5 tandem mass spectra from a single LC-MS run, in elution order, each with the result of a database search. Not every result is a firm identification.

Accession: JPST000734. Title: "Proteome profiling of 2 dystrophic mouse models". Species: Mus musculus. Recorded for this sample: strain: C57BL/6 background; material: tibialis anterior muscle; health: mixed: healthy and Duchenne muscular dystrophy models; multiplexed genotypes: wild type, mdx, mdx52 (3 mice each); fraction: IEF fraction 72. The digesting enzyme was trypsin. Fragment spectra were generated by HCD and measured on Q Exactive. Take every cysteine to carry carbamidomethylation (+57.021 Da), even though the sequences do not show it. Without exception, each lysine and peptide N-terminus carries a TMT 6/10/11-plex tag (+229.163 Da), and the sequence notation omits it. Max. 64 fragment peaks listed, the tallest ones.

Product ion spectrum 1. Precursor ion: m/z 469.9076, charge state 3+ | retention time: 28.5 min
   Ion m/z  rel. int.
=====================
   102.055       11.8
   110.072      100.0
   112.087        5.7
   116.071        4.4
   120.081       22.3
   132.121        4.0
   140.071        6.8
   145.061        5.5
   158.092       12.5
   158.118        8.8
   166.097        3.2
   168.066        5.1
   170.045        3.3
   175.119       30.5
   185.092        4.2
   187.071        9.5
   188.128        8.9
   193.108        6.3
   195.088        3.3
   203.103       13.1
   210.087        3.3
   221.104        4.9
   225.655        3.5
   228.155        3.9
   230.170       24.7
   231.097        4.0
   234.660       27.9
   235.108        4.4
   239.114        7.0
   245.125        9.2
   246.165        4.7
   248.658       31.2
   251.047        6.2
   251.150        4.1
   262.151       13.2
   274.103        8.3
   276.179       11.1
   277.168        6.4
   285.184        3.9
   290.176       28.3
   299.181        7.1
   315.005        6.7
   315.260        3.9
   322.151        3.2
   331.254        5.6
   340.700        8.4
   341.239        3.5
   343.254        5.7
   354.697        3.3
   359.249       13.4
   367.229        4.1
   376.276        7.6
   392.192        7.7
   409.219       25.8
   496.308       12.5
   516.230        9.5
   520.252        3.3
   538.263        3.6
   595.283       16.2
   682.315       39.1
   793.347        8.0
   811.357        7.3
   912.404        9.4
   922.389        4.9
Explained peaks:
y1: 175.12
y2: 262.15
y3: 409.22
y4: 538.26
y5: 595.28
y6: 682.32
y7: 811.36
y8: 912.40
b1: 343.25
b2: 496.31
b2^2: 248.66
b3^2: 299.18
y1-NH3: 158.09
y2-NH3: 245.13
y3-NH3: 392.19
y4-H2O: 520.25
y7-H2O: 793.35
b3-H2O^2: 290.18
b4-H2O^2: 354.70
a1: 315.26
int(SG): 145.06
int(GE): 187.07
int(TE-CO): 203.10
int(TE): 231.10
int(FS): 235.11
int(ESG): 274.10
immonium E: 102.06
immonium H: 110.07
immonium R-NH3: 112.09
immonium F: 120.08
whole tag: 230.17
Match: LH(ox)TESGEFSR
Match probability: 70%

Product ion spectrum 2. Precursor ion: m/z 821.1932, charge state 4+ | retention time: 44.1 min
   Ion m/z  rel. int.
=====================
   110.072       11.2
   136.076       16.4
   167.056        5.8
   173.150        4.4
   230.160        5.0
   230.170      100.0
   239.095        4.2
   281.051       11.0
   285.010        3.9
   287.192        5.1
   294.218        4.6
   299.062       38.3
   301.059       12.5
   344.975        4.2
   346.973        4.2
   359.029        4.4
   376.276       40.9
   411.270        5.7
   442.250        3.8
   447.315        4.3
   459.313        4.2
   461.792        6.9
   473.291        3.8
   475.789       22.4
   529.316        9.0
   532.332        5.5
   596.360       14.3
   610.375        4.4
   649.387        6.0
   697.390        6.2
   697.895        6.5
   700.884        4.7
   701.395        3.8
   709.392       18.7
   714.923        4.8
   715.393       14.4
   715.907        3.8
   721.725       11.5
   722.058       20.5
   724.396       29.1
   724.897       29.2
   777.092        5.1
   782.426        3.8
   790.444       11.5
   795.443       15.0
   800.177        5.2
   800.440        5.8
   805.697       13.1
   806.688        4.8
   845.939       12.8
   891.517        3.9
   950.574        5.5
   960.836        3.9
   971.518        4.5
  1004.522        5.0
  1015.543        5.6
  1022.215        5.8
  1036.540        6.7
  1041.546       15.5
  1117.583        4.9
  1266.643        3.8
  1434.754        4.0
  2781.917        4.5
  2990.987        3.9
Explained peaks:
y1: 376.28
y3: 709.39
b1^2: 294.22
b3^2: 411.27
b4: 950.57
b4^2: 475.79
b5^2: 532.33
b6^2: 596.36
b8^2: 697.39
y2-CH4SO: 459.31
immonium Y: 136.08
whole tag: 230.17
b8^2 13C: 697.90
Match: KAYELQSDN(deam)VYKSDLEWM(ox)K at M+1
Match probability: 70%
Other candidates: KAYELQSDNVYKSDLEWM(ox)K at M+2 [10%]; KAYELQSDNVYKSDLEW(ox)MK at M+2 [5%]
From protein: Nebulin (Neb, A0A571BF58) | Organism: Mus musculus

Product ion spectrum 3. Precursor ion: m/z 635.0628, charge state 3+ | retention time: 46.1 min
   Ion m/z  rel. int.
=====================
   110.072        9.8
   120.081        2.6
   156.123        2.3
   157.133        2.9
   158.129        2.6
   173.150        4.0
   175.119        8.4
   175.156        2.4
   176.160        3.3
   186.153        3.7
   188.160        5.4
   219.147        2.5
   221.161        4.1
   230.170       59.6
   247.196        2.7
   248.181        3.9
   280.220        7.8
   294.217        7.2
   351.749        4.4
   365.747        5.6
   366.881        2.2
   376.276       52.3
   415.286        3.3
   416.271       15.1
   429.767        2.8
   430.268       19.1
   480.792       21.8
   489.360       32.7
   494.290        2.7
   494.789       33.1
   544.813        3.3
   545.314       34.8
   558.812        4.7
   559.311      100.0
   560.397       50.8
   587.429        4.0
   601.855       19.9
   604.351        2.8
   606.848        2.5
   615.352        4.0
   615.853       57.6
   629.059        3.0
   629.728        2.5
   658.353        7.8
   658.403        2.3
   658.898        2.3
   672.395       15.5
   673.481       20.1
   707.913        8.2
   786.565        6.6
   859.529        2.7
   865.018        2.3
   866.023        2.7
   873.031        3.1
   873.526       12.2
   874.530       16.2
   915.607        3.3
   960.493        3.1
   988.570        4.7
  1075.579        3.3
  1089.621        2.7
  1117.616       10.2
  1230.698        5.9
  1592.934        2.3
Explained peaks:
y1: 376.28
y2: 489.36
y3: 560.40
y4: 673.48
y5: 786.57
y6: 915.61
b1: 587.43
b1^2: 294.22
b2^2: 365.75
b3: 859.53
b3^2: 430.27
b4: 988.57
b4^2: 494.79
b5: 1117.62
b5^2: 559.31
b6: 1230.70
b6^2: 615.85
b7^2: 672.40
b8^2: 707.91
b6-H2O^2: 606.85
a5: 1089.62
precursor-H2O^3: 629.06
whole tag: 230.17
Match: KE(me)EEELIALK
Match probability: 85%
Other candidates: KEE(me)EELIALK [5%]
The peaks do not settle the modification site.
Share of listed intensity explained: 67% | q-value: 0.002

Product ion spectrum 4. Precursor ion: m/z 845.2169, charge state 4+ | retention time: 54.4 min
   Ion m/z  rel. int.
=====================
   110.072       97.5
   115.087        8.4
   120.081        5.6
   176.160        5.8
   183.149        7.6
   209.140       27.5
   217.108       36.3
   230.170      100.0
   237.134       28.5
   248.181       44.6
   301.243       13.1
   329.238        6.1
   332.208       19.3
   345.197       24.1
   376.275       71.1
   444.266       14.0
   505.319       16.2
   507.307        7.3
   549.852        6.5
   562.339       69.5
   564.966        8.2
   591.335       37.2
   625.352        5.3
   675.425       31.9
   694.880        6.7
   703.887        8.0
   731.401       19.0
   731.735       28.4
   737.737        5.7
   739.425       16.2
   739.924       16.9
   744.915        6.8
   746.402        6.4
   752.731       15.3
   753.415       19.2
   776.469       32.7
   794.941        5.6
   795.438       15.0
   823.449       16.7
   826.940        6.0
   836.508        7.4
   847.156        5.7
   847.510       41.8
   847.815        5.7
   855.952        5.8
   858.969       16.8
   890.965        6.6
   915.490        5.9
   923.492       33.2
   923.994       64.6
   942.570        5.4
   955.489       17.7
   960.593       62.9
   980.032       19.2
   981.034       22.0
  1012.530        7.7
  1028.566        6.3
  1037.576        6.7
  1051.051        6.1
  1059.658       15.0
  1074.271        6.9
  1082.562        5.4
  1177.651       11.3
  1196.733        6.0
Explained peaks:
y1: 376.28
y2: 505.32
y3: 562.34
y4: 675.43
y5: 776.47
y6: 847.51
y7: 960.59
y8: 1059.66
y9: 1196.73
b1: 329.24
b3: 591.34
b9^2: 703.89
b10^2: 753.42
b11^2: 826.94
b13^2: 890.97
b14^2: 955.49
y7-H2O: 942.57
b9-H2O^2: 694.88
b10-NH3^2: 744.92
a1: 301.24
int(HV-CO): 209.14
int(HV): 237.13
immonium H: 110.07
immonium F: 120.08
whole tag: 230.17
Match: VFDKEGNGTVM(ox)GAELRHVLATLGEK at M+3
Match probability: 85%
Share of listed intensity explained: 56% | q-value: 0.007 | From protein: Myosin light chain 1/3, skeletal muscle isoform (Myl1, P05977) | Organism: Mus musculus

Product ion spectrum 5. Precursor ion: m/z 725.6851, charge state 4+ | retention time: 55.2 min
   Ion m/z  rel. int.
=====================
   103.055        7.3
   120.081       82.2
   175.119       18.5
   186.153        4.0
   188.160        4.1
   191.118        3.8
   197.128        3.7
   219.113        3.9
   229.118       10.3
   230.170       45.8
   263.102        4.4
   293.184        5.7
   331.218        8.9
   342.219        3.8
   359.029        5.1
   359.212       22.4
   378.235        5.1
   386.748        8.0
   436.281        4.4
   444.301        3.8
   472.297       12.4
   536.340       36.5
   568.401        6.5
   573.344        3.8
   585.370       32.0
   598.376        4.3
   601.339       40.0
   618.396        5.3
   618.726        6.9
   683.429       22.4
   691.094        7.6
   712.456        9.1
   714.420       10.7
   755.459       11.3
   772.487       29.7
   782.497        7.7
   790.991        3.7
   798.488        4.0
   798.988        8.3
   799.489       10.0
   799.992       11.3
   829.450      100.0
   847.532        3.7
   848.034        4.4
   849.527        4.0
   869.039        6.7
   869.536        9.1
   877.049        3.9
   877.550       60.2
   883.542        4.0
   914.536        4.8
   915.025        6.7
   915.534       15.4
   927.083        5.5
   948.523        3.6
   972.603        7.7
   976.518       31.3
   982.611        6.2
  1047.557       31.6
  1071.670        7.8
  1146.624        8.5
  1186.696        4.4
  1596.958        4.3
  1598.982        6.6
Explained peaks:
y1: 175.12
y4: 772.49
y4^2: 386.75
y5^2: 436.28
y6: 972.60
y7: 1071.67
y7^2: 536.34
y8: 1186.70
y11^2: 877.55
y11^3: 585.37
y12^2: 927.08
y12^3: 618.40
y14^3: 691.09
b1: 359.21
b2: 472.30
b3: 601.34
b4: 714.42
b5: 829.45
b6: 976.52
b7: 1047.56
b8: 1146.62
b12^2: 915.03
y4-NH3: 755.46
y4-NH3^2: 378.24
y11-NH3^2: 869.04
a1: 331.22
a2: 444.30
a3: 573.34
a6: 948.52
int(FA-CO): 191.12
int(VP): 197.13
int(FA): 219.11
int(LD): 229.12
int(DF): 263.10
int(PLK): 568.40
int(PE(me)K): 598.38
int(PLKD): 683.43
int(PLKDV): 782.50
int(PLKDVT): 883.54
immonium F: 120.08
whole tag: 230.17
y12^3 13C: 618.73
y11-NH3^2 13C: 869.54
Match: EIELDFAVPLKDVTVPE(me)KR
Match probability: 85%
Share of listed intensity explained: 85% | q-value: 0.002 | From protein: Titin (Ttn, A2ASS6) | Organism: Mus musculus